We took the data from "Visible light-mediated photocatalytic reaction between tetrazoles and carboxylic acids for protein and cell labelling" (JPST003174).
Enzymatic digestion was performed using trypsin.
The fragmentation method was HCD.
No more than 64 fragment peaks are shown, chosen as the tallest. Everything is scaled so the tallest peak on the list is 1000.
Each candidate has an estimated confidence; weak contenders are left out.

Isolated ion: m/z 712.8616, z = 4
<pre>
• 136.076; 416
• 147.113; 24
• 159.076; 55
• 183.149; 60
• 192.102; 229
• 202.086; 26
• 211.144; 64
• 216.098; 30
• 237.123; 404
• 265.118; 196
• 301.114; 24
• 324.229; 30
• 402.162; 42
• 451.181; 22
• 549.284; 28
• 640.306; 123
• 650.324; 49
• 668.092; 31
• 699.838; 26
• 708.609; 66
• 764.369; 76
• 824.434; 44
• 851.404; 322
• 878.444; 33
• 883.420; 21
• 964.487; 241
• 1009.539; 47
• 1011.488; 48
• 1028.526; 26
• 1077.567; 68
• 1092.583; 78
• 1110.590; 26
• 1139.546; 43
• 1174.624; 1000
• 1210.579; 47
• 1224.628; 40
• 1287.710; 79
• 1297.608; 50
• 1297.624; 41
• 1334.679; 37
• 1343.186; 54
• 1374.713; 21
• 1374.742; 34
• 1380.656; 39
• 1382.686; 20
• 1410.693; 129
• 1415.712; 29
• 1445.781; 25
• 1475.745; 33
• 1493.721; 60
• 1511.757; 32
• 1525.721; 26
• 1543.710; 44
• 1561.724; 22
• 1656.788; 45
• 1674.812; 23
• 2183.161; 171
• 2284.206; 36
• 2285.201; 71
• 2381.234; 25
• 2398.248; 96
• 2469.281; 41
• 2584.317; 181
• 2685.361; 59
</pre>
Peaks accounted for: {"147.113": "y1 +K", "549.284": "y4 +NC(cam)K", "650.324": "y5 +T", "764.369": "y6 +N", "851.404": "y7 +S", "964.487": "y8 +L", "1077.567": "y9 +L", "1174.624": "y10 +P", "1287.710": "y11 +L", "1374.742": "y12 +S", "1445.781": "y13 +A", "2183.161": "y19", "2284.206": "y20 +T", "2398.248": "y21 +N", "2469.281": "y22 +A", "2584.317": "y23 +N(deam)", "2685.361": "y24 +T", "1343.186": "y24 2+", "265.118": "b2 +YT", "451.181": "b4 +N(deam)A", "1561.724": "b14", "1674.812": "b15 +L", "2381.234": "y21-NH3", "1334.679": "y24-NH3 2+", "1543.710": "b14-H2O", "1656.788": "b15-H2O", "237.123": "a2", "708.609": "p-NH3 4+", "159.076": "internal AS", "183.149": "internal LP-CO", "211.144": "internal LP", "216.098": "internal NT", "301.114": "internal N(deam)AN", "324.229": "internal LPL", "402.162": "internal TN(deam)AN", "136.076": "immonium Y", "2285.201": "y20 13C"}
Peptide: YTN(deam)ANTPDRLQQASLPLLSNTNC(cam)KK [90%]
Calculated mass: 2847.4185 Da; Error: -0.4 ppm; Backbone bonds with an ion: 17 of 24; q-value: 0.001; Neutral mass: 2847.417 Da; Order taken from the database: P7-Q12, N22-K24